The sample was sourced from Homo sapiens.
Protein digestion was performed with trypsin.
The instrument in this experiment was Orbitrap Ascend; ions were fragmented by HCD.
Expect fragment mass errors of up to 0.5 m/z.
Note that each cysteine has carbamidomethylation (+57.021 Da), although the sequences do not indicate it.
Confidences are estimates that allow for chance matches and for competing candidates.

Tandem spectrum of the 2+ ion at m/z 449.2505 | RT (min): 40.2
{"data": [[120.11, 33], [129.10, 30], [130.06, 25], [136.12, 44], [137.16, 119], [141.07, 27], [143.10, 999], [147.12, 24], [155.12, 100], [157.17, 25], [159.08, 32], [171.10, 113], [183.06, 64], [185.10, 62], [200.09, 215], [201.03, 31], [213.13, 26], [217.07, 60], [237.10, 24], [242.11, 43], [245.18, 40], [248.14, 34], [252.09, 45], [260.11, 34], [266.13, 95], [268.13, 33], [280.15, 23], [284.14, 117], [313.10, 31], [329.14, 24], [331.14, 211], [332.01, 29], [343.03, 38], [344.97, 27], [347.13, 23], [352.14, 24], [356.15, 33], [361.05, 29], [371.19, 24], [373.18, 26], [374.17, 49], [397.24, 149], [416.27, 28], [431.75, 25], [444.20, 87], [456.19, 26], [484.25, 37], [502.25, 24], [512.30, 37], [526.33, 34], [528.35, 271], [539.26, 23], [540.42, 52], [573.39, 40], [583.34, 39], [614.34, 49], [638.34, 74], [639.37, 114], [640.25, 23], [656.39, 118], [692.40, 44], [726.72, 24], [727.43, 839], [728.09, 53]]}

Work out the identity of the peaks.
137.16: y1-H2O
143.10: a2
155.12: y1
171.10: b2
242.11: b3
266.13: y2-H2O
284.14: y2
352.14: b4-H2O
397.24: y3
484.25: b5-NH3
528.35: y4
614.34: b6
638.34: y5-H2O
639.37: y5-NH3
640.25: y5-NH3 iso1
656.39: y5
727.43: y6

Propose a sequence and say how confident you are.
  GIAQMLEK[+8.0142], probability 0.99

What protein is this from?
Casein kinase II subunit beta (CSNK2B, P67870), residues 93 to 100.